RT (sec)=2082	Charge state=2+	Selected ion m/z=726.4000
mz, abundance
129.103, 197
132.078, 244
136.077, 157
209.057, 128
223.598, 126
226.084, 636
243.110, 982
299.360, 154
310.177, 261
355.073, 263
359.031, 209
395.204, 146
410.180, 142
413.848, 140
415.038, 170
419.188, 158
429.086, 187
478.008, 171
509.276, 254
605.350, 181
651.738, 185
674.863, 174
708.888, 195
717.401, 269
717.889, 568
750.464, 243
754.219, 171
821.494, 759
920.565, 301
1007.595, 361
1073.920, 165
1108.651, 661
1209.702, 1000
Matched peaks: {"310.177": "y(2)", "509.276": "y(4)", "750.464": "y(6)", "821.494": "y(7)", "920.565": "y(8)", "1007.595": "y(9)", "1108.651": "y(10)", "1209.702": "y(11)", "605.350": "y(11)++", "243.110": "b(2)", "129.103": "y(1)-H2O", "226.084": "b(2)-NH3", "717.401": "parent-H2O++", "717.889": "parent-NH3++", "136.077": "imm Y"}
Peptide: NQTTSVAKIAQYK
Estimated confidence: 0.99
Runners-up: none found
Calculated mass: 1450.7780 Da
Explained intensity: 69%
Protein match: Nucleoporin p54 (NUP54, Q7Z3B4)
Residues: 364-376
Species: Homo sapiens
Residues the ladder does not order: N1-Q2, K8-I9, A10-Q11, Y12-K13

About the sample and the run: The biological material was derived from Homo sapiens. Enzyme: trypsin. Which fragmentation method? HCD.